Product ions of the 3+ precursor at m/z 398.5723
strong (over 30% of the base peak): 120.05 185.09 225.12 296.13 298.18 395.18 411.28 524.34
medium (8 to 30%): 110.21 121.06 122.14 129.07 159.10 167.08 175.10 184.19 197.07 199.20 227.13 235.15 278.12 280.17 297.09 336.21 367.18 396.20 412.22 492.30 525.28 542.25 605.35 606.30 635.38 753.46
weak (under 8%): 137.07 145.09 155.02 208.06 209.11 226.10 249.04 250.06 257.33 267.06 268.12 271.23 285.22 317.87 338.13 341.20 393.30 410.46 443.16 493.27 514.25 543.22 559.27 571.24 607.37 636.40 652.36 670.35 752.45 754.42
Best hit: SHAVFQIILR(+10)
How sure: 0.99
Modifications: a heavy SILAC label on R10
Elemental formula: C49[13C]6H90N12[15N]4O13
Explained intensity: 68%
Cleavages seen: 8 of 9
From protein: Kinesin-like protein KIF2A (KIF2A, O00139)
Location: 435-444
Precursor neutral mass: 1192.695 Da
Peak labels: {"y1": 185.09, "y2": 298.18, "y3": 411.28, "y4": 524.34, "b2": 225.12, "b3": 296.13, "b4": 395.18, "b5": 542.25, "b6": 670.35, "y1-H2O": 167.08, "y2-H2O": 280.17, "y3-H2O": 393.30, "y5-NH3": 635.38, "b3-H2O": 278.12, "a2": 197.07, "a3": 268.12, "a4": 367.18, "Imm-F": 120.05, "b4 13C": 396.20, "y3 13C": 412.22, "y4 13C": 525.28, "b5 13C": 543.22, "y5-NH3 13C": 636.40}

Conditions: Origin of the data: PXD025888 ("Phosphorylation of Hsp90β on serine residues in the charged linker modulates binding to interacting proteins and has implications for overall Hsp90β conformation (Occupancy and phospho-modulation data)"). The origin of the sample is Homo sapiens. The mass spectrometer used for acquisition was Orbitrap Fusion. Fragment m/z values are accurate only to about 0.5.